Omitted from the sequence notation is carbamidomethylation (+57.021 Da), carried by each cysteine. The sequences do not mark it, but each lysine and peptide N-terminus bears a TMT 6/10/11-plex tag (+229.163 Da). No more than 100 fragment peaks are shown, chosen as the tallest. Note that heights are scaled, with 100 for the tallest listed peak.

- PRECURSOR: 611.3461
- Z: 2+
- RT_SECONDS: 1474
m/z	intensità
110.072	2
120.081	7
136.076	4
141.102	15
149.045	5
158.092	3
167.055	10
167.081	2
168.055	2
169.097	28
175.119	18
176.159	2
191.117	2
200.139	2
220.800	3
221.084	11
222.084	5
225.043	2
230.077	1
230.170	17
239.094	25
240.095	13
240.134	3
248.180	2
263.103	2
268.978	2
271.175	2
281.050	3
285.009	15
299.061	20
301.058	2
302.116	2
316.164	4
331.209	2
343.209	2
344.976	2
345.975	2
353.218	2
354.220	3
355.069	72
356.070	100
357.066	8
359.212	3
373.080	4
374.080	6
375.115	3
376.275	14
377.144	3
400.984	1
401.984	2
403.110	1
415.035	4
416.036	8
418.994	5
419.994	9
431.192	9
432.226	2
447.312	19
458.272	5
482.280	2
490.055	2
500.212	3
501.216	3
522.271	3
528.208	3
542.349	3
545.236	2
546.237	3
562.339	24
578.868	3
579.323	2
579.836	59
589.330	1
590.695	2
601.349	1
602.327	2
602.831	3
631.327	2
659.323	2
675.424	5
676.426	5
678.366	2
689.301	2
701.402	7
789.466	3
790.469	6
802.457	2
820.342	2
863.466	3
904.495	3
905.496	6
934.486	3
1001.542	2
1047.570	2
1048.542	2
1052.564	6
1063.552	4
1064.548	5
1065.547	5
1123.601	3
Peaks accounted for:
* 175.119 = y1 +R
* 863.466 = y8
* 359.212 = b1 +E
* 678.366 = b4 +TFA
* 934.486 = b7 +QGA
* 1047.570 = b8 +L
* 158.092 = y1-NH3
* 271.175 = y2-NH3
* 589.330 = b3-H2O
* 579.323 = a3
* 602.327 = prec-H2O^2
* 602.831 = prec-NH3^2
* 120.081 = imm. F
* 230.170 = cleaved tag
Possible peptides: {"ETFAQGALR": "90%"}
Mods: only the fixed ones | Theoretical neutral mass: 1220.6716 Da | Intensity explained: 9% | Cleavages seen: 4 of 8 | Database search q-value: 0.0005 | Measured neutral mass: 1220.678 Da | Residues whose order the peaks leave open: T2-A4, Q5-A7

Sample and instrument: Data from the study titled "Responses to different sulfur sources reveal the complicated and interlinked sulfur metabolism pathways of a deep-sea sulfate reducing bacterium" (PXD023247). Sampled organism(s): Oceanidesulfovibrio marinus. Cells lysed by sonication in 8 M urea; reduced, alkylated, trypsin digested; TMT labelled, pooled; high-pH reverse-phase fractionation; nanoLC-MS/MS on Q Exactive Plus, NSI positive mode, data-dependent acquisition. Experimental condition: run type: fraction series; strain: CS1; material: cells. Enzyme used for proteolysis: trypsin. The spectra come from Q Exactive Plus, and fragmentation was by HCD.